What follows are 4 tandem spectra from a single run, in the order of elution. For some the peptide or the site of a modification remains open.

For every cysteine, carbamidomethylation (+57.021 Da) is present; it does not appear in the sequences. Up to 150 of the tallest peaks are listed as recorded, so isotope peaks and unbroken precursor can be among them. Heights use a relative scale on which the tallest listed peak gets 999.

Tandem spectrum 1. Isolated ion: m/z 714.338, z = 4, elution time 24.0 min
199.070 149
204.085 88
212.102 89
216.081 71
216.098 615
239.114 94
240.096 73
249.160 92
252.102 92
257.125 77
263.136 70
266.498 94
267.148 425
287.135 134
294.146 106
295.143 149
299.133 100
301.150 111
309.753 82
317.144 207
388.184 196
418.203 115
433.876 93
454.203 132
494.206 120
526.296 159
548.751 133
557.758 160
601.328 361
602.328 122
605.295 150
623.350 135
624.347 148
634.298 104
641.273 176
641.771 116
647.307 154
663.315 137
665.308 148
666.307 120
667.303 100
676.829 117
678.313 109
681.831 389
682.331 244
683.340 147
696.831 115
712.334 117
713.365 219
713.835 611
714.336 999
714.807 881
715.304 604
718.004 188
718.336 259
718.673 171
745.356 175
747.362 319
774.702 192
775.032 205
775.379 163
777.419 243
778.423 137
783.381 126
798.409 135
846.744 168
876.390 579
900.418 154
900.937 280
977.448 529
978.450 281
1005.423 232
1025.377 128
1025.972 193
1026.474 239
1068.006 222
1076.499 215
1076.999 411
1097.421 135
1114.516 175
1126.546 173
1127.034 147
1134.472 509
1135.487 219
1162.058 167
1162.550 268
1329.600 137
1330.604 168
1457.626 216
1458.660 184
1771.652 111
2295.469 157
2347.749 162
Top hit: SQTSQAVTGGHTQIQAGSHTETVEQDR via the M+1 peak - 50% / SQTSQAVTGGHTQIQ(+0.98)AGSHTETVEQDR - 20% / SQTSQAVTGGHTQ(+0.98)IQAGSHTETVEQDR - 10% / SQTSQ(+0.98)AVTGGHTQIQAGSHTETVEQDR - 5%
Precursor neutral mass: 2853.323 Da (M+1 peak)
Annotation under the best match:
199.070	b2-NH3
216.098	b2
257.125	internal QAG
287.135	internal SQA
299.133	b3-H2O
317.144	b3
388.184	internal TSQA
418.203	y3
548.751	y9-H2O 2+
557.758	y9 2+
665.308	y12 2+
718.004	y20 3+
718.336	y20 3+ isotope
718.673	y20 3+ 2nd isotope
747.362	y6
774.702	y22 3+
775.032	y22 3+ isotope
900.418	y16 2+
977.448	y8
978.450	y8 isotope
1025.972	y19 2+
1026.474	y19 2+ isotope
1076.499	y20 2+
1076.999	y20 2+ isotope
1114.516	y9
1329.600	y12
1330.604	y12 isotope

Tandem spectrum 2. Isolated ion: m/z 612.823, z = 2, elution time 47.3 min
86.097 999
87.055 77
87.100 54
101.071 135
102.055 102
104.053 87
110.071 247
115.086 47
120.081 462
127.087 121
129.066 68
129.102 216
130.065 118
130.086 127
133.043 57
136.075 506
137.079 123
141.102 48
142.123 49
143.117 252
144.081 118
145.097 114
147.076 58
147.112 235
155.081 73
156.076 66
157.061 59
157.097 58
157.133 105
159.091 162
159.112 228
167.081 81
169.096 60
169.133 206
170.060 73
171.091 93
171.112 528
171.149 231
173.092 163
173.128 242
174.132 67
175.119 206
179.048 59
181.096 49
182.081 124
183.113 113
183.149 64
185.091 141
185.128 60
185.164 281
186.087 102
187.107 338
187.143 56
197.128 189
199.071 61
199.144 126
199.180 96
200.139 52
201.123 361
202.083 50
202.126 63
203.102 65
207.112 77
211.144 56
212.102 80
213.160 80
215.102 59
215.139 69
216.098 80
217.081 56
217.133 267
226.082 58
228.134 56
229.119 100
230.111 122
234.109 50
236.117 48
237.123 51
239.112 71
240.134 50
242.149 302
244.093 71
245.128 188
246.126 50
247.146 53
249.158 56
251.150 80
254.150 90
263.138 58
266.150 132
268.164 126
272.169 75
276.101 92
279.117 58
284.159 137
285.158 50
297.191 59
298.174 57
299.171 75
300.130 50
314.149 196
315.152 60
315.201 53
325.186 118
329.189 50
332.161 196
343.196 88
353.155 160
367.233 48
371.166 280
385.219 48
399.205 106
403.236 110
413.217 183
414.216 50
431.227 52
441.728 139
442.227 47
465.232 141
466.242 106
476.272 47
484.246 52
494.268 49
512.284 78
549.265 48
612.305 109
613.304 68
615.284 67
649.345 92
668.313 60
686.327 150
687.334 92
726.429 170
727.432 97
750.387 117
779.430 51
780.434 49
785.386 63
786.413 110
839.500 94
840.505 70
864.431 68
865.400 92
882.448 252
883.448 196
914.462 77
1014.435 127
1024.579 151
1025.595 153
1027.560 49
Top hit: LGATPVAMLHTN - 99%
PTMs: none
Precursor neutral mass: 1223.631 Da
Annotation:
86.097	Imm-L/I
87.055	Imm-N
87.100	Imm-L/I isotope
104.053	Imm-M
110.071	Imm-H
143.117	a2
171.112	b2
212.102	internal GAT-H2O
216.098	y2-H2O
217.081	y2-NH3
230.111	internal GAT
234.109	y2
242.149	b3
268.164	internal PVA
298.174	internal TPV
315.201	a4
325.186	b4-H2O
343.196	b4
353.155	y3-H2O
371.166	y3
399.205	internal PVAM
441.728	y8 2+
442.227	y8 2+ isotope
466.242	y4-H2O
484.246	y4
615.284	y5
649.345	internal PVAMLH
668.313	y6-H2O
686.327	y6
687.334	y6 isotope
864.431	y8-H2O
882.448	y8
883.448	y8 isotope

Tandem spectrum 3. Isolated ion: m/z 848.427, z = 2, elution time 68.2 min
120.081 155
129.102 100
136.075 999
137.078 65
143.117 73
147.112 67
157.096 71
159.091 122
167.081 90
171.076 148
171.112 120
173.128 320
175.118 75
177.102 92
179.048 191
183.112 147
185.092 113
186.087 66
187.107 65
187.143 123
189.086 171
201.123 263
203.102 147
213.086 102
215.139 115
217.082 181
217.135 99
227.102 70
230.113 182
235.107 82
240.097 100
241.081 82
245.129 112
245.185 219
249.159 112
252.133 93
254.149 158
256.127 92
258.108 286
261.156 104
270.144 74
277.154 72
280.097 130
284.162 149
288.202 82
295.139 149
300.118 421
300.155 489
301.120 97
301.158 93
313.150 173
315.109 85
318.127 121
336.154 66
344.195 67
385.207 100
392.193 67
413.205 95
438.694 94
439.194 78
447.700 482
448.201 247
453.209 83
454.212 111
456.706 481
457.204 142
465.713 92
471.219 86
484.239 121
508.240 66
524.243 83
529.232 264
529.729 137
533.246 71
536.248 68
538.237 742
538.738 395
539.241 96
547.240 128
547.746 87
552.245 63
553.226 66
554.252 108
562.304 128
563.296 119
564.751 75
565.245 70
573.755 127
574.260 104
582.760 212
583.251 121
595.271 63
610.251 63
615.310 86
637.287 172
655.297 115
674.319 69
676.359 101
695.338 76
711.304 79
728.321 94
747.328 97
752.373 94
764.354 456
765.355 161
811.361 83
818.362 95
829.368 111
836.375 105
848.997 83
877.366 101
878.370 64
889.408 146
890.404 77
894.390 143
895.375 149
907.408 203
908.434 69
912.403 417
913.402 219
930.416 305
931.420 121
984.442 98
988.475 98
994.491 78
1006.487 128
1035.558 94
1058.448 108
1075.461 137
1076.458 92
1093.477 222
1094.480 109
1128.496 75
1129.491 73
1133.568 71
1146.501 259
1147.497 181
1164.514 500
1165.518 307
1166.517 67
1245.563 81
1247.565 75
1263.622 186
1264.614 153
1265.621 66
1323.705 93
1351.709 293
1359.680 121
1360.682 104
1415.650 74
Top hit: QEPSQGTTTYAVTSIL - 90%
PTMs: none
Precursor neutral mass: 1694.839 Da
Annotation:
136.075	Imm-Y
137.078	Imm-Y isotope
230.113	a2
240.097	b2-H2O
241.081	b2-NH3
245.185	y2
258.108	b2
295.139	internal PSQ-H2O
313.150	internal PSQ
336.154	internal TYA
471.219	internal PSQGT
552.245	b5-H2O
553.226	b5-NH3
610.251	b6-NH3
728.321	b7
811.361	b8-H2O
829.368	b8
912.403	b9-H2O
913.402	b9-H2O isotope
930.416	b9
931.420	b9 isotope
1075.461	b10-H2O
1076.458	b10-H2O isotope
1093.477	b10
1094.480	b10 isotope
1146.501	b11-H2O
1147.497	b11-H2O isotope
1164.514	b11
1165.518	b11 isotope
1166.517	b11 2nd isotope
1245.563	b12-H2O

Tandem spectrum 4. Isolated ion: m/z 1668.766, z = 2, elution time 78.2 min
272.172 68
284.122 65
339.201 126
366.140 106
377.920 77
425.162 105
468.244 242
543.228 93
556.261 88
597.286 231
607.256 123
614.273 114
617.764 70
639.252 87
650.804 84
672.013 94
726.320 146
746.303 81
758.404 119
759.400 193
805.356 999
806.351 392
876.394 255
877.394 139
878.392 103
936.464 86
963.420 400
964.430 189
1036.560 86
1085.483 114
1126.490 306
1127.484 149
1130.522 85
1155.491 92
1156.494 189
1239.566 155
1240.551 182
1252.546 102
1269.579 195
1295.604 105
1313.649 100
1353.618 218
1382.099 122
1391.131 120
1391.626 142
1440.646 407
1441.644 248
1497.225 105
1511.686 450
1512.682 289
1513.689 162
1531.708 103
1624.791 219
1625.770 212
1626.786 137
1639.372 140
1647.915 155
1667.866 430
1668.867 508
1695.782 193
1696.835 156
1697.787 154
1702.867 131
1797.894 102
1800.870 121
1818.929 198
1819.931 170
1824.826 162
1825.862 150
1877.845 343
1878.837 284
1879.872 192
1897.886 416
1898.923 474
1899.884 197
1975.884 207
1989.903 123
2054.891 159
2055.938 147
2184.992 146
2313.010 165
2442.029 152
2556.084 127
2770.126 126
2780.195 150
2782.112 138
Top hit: ESEPLPQLEEETEEALASNLYSAPTSCQGR via the M+1 peak - 98%
PTMs: only the fixed ones
Precursor neutral mass: 3335.517 Da (M+1 peak)
Annotation:
339.201	internal LPQ
425.162	b4-H2O
468.244	internal PQLE
556.261	b5
597.286	internal PQLEE
607.256	y5
726.320	internal PQLEEE
805.356	y7
876.394	y8
877.394	y8 isotope
878.392	y8 2nd isotope
963.420	y9
964.430	y9 isotope
1126.490	y10
1127.484	y10 isotope
1239.566	y11
1269.579	y23-NH3 2+
1353.618	y12
1382.099	y25-NH3 2+
1440.646	y13
1441.644	y13 isotope
1511.686	b13
1512.682	b13 isotope
1513.689	b13 2nd isotope
1624.791	y15
1695.782	y16
1824.826	b16
1877.845	b17-H2O
1878.837	b17-H2O isotope
2054.891	y19
2313.010	y21
2442.029	y22
2780.195	y25

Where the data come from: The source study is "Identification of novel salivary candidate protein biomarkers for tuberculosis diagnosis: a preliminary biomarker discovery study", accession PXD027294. Sampled organism(s): Homo sapiens. Salivary proteins methanol/chloroform precipitated, FASP trypsin digestion, C18 desalting; nanoLC C18 (60 min 6-40% acetonitrile gradient) on Q Exactive Orbitrap, top-10 data-dependent acquisition, positive mode. Conditions of this sample: material: saliva. Enzyme used for proteolysis: trypsin. MS2 spectra: HCD, acquired on Q Exactive.